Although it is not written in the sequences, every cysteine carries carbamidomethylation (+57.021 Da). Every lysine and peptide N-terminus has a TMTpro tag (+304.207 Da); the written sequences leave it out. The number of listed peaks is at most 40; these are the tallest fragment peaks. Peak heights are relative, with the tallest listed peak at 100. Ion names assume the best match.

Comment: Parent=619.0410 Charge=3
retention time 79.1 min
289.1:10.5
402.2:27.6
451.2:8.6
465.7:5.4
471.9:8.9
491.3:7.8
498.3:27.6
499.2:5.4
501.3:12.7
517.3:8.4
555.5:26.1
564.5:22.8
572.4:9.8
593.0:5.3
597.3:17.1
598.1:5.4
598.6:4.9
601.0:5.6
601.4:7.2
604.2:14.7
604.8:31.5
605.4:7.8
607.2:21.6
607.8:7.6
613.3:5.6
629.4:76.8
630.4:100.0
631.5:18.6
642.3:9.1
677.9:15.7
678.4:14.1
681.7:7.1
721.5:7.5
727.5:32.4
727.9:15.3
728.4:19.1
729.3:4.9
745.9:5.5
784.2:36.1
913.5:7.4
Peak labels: 289.1 y2 +NR; 402.2 y3 +L; 501.3 y4 +V; 572.4 y5 +A; 629.4 y6 +G; 728.4 y7 +V; 913.5 y9 +GQ; 517.3 b2 +IV; 630.4 b3 +I; 471.9 b7(2+); 564.5 b9(2+) +GQ; 642.3 b11(2+) +VG; 677.9 b12(2+) +A; 727.9 b13(2+) +V; 784.2 b14(2+) +L; 491.3 b8-18(2+); 631.5 b3 isotope; 729.3 y7 isotope
Peptide candidates: {"IVIPGGTGQVGAVLNR": 0.99}
Chemical formula: C76[13C]7H144N22[15N]2O23 | Precursor error: -0.0 ppm | Cleavages seen: 9 of 15 | Protein: Cell division inhibitor (KY5_8095c, A0A291QNL2) | Measured neutral mass: 1854.101 Da

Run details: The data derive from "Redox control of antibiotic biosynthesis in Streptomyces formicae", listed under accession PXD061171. Material from Streptomyces formicae was analysed. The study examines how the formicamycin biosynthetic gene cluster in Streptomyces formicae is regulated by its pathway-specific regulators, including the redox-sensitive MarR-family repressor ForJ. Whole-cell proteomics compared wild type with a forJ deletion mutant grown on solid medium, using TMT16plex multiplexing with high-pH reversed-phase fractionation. Sample conditions: material: whole-cell biomass; medium: SFM agar; time: 5 days growth. The protease here was trypsin. Setup: Orbitrap Eclipse, CID. Fragment m/z values are accurate only to about 0.5.